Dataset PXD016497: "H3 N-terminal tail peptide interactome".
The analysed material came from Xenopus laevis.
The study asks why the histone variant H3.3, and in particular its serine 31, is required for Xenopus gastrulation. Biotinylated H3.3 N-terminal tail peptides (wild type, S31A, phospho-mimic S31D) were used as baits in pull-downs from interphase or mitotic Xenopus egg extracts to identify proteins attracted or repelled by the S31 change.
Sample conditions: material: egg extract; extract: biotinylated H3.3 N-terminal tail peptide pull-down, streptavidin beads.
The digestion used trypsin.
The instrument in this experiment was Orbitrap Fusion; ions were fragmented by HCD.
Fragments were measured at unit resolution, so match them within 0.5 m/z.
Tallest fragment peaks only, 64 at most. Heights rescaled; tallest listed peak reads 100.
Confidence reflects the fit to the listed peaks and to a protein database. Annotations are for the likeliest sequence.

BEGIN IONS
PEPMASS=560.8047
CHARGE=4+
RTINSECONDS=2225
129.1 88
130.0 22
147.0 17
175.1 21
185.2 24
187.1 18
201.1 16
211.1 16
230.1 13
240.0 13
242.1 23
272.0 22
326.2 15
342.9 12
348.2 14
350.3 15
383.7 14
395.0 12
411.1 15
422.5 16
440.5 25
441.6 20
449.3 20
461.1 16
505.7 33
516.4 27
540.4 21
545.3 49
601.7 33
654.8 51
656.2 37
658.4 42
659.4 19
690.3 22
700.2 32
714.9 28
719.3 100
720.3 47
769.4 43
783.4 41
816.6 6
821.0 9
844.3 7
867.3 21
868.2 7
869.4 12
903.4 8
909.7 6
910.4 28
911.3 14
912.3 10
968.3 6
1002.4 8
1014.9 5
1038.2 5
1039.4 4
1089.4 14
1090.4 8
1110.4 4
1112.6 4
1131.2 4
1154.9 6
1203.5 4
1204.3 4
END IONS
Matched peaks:
mz,ion
147.0,y1 +K
348.2,y4 +GSG
844.3,y8
1002.4,y10 +GT
1089.4,y11 +S
545.3,y11++
601.7,y12++ +L
658.4,y13++ +L
714.9,y14++ +L
821.0,y16++ +DP
230.1,b2 +KT
129.1,y1-H2O
187.1,y2-NH3
326.2,b3-NH3
1090.4,y11 M+1
Peptide call: KTLEKDPLLLSGTHVMEGSGK (prob. 99%)
Modifications: none; Error: +0.7 ppm; Bonds covered: 10 of 20; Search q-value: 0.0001; Stretches of unproven order: K1-T2, L3-K5, D6-P7, G12-T13, H14-E17, G18-G20